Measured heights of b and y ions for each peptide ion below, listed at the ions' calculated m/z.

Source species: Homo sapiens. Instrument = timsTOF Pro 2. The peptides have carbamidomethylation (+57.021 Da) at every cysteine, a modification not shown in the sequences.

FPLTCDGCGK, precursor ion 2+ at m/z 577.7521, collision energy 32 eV
```text
358.213 29 (b(3))
421.186 52 (y(4))
459.260 48 (b(4))
536.213 47 (y(5))
619.291 35 (b(5))
696.244 54 (y(6))
797.292 100 (y(7))
910.376 60 (y(8))
1007.428 27 (y(9))
```

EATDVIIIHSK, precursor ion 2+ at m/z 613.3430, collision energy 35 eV
```text
234.145 24 (y(2))
371.204 73 (y(3))
417.162 31 (b(4))
484.288 71 (y(4))
516.230 17 (b(5))
597.372 100 (y(5))
629.314 11 (b(6))
710.456 85 (y(6))
809.524 54 (y(7))
855.482 9 (b(8))
924.551 41 (y(8))
1025.599 18 (y(9))
1096.636 25 (y(10))
```

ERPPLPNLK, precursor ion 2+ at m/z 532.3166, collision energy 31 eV
```text
260.197 50 (y(2))
286.151 43 (b(2))
374.240 74 (y(3))
383.204 74 (b(3))
471.293 39 (y(4))
593.341 65 (b(5))
690.393 12 (b(6))
778.482 53 (y(7))
804.436 100 (b(7))
917.520 29 (b(8))
```

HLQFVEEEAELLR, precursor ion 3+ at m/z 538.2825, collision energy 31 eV
```text
379.209 56 (b(3))
401.287 56 (y(3))
526.277 65 (b(4))
530.330 33 (y(4))
601.367 83 (y(5))
625.346 28 (b(5))
730.409 100 (y(6))
754.388 62 (b(6))
859.452 25 (y(7))
883.431 19 (b(7))
988.495 29 (y(8))
```

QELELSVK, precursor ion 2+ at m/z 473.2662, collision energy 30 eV
```text
258.108 100 (b(2))
333.213 58 (y(3))
446.297 28 (y(4))
575.340 60 (y(5))
613.319 64 (b(5))
688.424 98 (y(6))
817.467 7 (y(7))
```

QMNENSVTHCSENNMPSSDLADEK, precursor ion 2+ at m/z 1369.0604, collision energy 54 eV
```text
575.304 80 (y(5))
690.330 73 (y(6))
803.335 48 (b(7))
961.447 100 (y(9))
1041.442 37 (b(9))
1536.648 36 (y(14))
```

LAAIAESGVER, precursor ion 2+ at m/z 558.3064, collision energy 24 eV
```text
256.166 31 (b(3))
369.250 71 (b(4))
440.287 17 (b(5))
460.251 19 (y(4))
547.283 47 (y(5))
569.329 15 (b(6))
656.361 13 (b(7))
676.326 35 (y(6))
713.383 12 (b(8))
747.363 100 (y(7))
860.447 44 (y(8))
931.484 54 (y(9))
1002.521 12 (y(10))
```

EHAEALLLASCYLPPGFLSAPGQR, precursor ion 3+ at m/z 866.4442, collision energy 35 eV
```text
438.240 37 (y(8)++)
457.252 63 (y(4))
474.761 81 (b(9)++)
518.277 80 (b(10)++)
538.226 25 (b(5))
563.804 100 (y(11)++)
615.321 39 (y(6))
620.346 48 (y(12)++)
728.405 45 (y(7))
736.366 51 (b(13)++)
764.394 60 (b(7))
877.478 11 (b(8))
1029.548 30 (y(10))
1035.522 37 (b(19)++)
1071.040 78 (b(20)++)
1126.600 25 (y(11))
1130.593 59 (y(21)++)
```